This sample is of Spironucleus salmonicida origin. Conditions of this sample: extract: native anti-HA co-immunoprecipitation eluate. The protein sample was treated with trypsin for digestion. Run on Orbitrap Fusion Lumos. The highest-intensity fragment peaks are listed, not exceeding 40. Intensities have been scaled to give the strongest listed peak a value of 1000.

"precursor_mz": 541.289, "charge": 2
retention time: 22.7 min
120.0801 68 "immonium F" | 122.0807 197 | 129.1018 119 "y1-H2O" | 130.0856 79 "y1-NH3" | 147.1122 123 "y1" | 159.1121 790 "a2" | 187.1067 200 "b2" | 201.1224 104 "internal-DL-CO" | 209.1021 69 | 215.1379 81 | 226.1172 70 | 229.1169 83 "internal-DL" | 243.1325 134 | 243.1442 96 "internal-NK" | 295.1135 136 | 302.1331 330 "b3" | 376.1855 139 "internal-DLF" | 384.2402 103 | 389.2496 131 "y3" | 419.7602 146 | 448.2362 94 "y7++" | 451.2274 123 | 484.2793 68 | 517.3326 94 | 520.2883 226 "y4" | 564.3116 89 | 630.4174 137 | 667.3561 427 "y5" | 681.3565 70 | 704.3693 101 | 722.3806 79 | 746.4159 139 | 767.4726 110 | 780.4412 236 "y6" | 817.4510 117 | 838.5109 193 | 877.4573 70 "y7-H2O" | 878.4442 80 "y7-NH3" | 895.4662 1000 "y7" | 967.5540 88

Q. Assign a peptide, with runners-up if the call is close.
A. SVDLFMNKK
Confidence in the match: 99%
Further peaks fit a co-eluting peptide: IEAHIASLVK, 2+, precursor 540.82. Ions: 243.1325 -> b2, 451.2274 -> b4, 517.3326 -> y5, 564.3116 -> b5, 630.4174 -> y6, 722.3806 -> b7, 767.4726 -> y7, 838.5109 -> y8, 967.5540 -> y9